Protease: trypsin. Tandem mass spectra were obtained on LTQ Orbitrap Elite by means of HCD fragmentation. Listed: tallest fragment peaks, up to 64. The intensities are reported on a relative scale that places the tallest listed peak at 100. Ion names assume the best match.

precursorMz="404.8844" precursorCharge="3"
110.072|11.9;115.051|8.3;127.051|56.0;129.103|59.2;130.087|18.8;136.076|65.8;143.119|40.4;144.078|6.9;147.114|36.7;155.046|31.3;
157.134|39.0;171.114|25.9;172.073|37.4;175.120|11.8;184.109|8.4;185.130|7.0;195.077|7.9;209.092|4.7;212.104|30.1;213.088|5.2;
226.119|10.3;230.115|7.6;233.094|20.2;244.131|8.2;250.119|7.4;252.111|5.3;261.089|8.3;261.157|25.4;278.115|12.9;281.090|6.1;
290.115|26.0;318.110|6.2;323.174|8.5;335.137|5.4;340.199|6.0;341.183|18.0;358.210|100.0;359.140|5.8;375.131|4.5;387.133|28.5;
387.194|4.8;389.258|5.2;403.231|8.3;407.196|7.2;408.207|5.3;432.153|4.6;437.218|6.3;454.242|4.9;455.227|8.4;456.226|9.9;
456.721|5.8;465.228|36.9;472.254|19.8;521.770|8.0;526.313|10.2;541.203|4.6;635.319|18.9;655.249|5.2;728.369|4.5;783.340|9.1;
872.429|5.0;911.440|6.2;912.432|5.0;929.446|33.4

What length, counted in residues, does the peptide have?
12 residues.

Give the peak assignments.
  147.11 y1 +K
  389.26 y3 +NK
  526.31 y4 +H
  728.37 y6 +SD
  408.21 y7^2 +S
  872.43 y8 +G
  929.45 y9 +G
  465.23 y9^2
  521.77 y10^2 +I
  171.11 b2 +VA
  129.10 y1-18
  130.09 y1-17
  911.44 y9-18
  456.23 y9-18^2
  143.12 a2
  110.07 imm(H)

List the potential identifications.
VAIGGSSDHNKK
Confidence: firm